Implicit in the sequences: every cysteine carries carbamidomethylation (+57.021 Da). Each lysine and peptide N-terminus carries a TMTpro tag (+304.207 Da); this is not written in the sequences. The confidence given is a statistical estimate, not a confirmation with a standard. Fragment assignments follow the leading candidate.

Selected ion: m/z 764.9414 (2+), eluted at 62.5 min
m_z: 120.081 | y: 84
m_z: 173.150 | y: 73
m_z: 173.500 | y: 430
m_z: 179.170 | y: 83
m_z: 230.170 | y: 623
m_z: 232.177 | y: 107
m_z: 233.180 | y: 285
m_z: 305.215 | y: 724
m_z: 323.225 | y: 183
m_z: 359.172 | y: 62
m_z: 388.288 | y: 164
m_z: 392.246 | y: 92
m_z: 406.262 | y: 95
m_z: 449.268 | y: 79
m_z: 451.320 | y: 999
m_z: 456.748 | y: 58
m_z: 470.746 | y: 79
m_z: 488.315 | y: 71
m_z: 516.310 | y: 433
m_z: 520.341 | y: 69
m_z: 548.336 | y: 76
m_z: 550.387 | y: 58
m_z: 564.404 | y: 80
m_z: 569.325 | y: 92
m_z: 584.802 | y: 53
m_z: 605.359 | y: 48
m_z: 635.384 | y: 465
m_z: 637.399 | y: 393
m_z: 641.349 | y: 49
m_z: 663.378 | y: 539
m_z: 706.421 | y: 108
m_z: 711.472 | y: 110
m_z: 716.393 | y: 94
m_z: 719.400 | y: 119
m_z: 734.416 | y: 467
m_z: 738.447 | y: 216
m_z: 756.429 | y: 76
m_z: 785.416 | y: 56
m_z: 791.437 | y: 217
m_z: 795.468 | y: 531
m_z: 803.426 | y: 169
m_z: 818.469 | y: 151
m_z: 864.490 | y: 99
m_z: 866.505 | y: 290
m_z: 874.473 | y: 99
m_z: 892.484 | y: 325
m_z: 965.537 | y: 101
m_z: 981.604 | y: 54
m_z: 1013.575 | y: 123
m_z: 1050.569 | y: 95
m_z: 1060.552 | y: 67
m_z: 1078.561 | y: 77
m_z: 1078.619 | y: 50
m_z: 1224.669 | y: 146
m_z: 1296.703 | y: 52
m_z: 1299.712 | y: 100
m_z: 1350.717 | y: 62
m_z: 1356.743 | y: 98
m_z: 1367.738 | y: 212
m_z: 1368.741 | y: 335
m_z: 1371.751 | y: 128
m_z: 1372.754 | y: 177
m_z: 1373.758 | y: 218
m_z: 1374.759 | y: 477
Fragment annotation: y1 = 451.32, y2 = 637.40, y3 = 738.45, y4 = 795.47, y5 = 866.51, y6 = 1013.58, b2 = 516.31, b3 = 663.38, b4 = 734.42, b5 = 791.44, b6 = 892.48, b7 = 1078.56, b6-H2O = 874.47, b7-H2O = 1060.55, a2 = 488.32, a3 = 635.38, a4 = 706.42, a6 = 864.49, a7 = 1050.57, parent-NH3++ = 756.43, immonium F = 120.08, cleaved tag = 305.22
Peptide: PNFAGTWK
Match probability: 0.99
Formula: C60[13C]14H111N13[15N]4O17 | Calculated mass: 1527.8695 Da | Bonds covered: 6 of 7 | Observed mass: 1527.868 Da

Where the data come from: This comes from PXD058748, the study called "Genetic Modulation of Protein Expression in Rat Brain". Species sampled: Rattus norvegicus. Recorded for this sample: material: whole brain. Protein digestion was performed with trypsin. Instrument and fragmentation method: Orbitrap Fusion, HCD.